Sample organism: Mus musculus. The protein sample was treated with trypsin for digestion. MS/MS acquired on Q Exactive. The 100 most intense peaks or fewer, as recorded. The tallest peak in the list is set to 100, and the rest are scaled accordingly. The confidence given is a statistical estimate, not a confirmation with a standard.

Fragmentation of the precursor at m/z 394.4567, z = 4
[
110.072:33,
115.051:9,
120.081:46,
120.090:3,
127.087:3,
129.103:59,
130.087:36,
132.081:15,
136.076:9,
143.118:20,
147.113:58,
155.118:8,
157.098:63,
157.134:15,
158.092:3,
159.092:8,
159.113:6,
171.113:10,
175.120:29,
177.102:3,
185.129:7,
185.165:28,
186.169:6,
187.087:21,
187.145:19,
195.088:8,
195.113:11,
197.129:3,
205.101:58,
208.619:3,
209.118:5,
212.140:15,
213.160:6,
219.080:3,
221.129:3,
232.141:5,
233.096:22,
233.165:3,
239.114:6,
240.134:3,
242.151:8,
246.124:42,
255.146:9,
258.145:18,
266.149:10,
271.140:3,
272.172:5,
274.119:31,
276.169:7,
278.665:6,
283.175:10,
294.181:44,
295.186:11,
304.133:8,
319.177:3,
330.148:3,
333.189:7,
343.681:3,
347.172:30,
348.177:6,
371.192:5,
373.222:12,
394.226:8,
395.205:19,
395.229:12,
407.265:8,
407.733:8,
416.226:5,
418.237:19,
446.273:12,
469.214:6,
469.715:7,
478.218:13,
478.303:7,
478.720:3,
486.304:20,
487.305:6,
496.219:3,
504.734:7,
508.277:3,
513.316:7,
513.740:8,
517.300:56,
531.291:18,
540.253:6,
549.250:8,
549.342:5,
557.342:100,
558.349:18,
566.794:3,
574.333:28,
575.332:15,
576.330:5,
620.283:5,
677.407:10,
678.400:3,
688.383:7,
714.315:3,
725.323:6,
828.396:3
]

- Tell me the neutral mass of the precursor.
  1573.798 Da, obtained as 4 × (m/z − 1.00728).

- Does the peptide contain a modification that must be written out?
  Yes, specifically oxidation on M2.

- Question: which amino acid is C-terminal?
  Lysine, written K.

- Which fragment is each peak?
  147.113 y1 +K, 294.181 y2 +F, 407.265 y3 +I, 478.303 y4 +A, 549.342 y5 +A, 677.407 y7 +GA, 407.733 y8++ +H, 347.172 b3 +KM(ox)A, 478.218 b9++, 513.740 b10++ +A, 549.250 b11++ +A, 129.103 y1-H2O, 130.087 y1-NH3, 276.169 y2-H2O, 212.140 b2-CH4SO, 283.175 b3-CH4SO, 330.148 b3-NH3, 469.214 b9-H2O++, 469.715 b9-NH3++, 504.734 b10-H2O++, 540.253 b11-H2O++, 319.177 a3, 271.140 internal GAAA, 110.072 imm H, 120.081 imm F, 295.186 y2 iso1, 348.177 b3 iso1, 478.720 b9++ iso1

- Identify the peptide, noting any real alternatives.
  KM(ox)APSETHGAAAIFK
ID confidence: firm, 99%

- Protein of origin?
  Myoferlin (Myof, Q69ZN7), residues 1066 to 1080.

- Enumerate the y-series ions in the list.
  y1, y2, y3, y4, y5, y7 and y8.

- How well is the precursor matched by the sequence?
  That is an error of +3.4 ppm, since the calculated m/z is 394.4553.

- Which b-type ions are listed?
  b3, b9, b10 and b11.